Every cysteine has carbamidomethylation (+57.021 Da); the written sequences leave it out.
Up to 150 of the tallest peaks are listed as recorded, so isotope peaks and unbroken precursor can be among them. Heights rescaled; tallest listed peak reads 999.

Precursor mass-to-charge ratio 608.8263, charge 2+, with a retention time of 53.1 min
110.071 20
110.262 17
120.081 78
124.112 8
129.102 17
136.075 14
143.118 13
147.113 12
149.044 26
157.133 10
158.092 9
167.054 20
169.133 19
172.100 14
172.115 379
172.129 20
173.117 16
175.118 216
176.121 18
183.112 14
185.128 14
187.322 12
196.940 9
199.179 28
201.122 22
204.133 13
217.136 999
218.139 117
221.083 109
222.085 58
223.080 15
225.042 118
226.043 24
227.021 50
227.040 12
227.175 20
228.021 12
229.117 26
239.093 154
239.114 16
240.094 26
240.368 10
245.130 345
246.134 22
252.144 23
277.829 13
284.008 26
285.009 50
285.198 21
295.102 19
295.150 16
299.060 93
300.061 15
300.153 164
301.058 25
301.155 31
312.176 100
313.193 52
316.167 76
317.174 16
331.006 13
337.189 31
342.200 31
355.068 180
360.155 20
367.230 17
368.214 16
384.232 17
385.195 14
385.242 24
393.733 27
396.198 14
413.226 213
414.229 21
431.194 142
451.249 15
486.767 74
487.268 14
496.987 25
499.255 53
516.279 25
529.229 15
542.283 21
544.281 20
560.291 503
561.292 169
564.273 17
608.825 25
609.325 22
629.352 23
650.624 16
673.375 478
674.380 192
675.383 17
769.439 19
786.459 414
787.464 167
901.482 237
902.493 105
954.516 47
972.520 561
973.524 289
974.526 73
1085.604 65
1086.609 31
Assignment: MLADLLFTHR
Probability correct: 0.99
Modifications: none
Error: -4.4 ppm
Matched intensity: 76%
Bonds covered: 9 of 9
Residues whose order the peaks leave open: none
Labelled peaks: 175.118 y(1) +R, 312.176 y(2) +H, 413.226 y(3) +T, 560.291 y(4) +F, 673.375 y(5) +L, 337.189 y(5)++, 786.459 y(6) +L, 393.733 y(6)++, 901.482 y(7) +D, 451.249 y(7)++, 972.520 y(8) +A, 486.767 y(8)++, 1085.604 y(9) +L, 245.130 b(2) +ML, 316.167 b(3) +A, 431.194 b(4) +D, 544.281 b(5) +L, 158.092 y(1)-NH3, 295.150 y(2)-NH3, 396.198 y(3)-NH3, 542.283 y(4)-H2O, 769.439 y(6)-NH3, 954.516 y(8)-H2O, 217.136 a(2), 516.279 a(5), 608.825 precursor++, 157.133 internal-LA-CO, 185.128 internal-LA, 199.179 internal-LL-CO, 201.122 internal-DL-CO, 227.175 internal-LL, 229.117 internal-DL, 239.114 internal-TH, 300.153 internal-LAD, 342.200 internal-DLL, 110.071 imm(H), 120.081 imm(F), 176.121 y(1) 13C, 218.139 a(2) 13C, 246.134 b(2) 13C, 301.155 internal-LAD 13C, 414.229 y(3) 13C, 487.268 y(8)++ 13C, 561.292 y(4) 13C, 609.325 precursor++ 13C, 674.380 y(5) 13C, 675.383 y(5) 13C2, 787.464 y(6) 13C, 902.493 y(7) 13C, 973.524 y(8) 13C, 974.526 y(8) 13C2, 1086.609 y(9) 13C

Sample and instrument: Source organism: Homo sapiens. The sample was digested using trypsin. MS/MS fragmentation: HCD.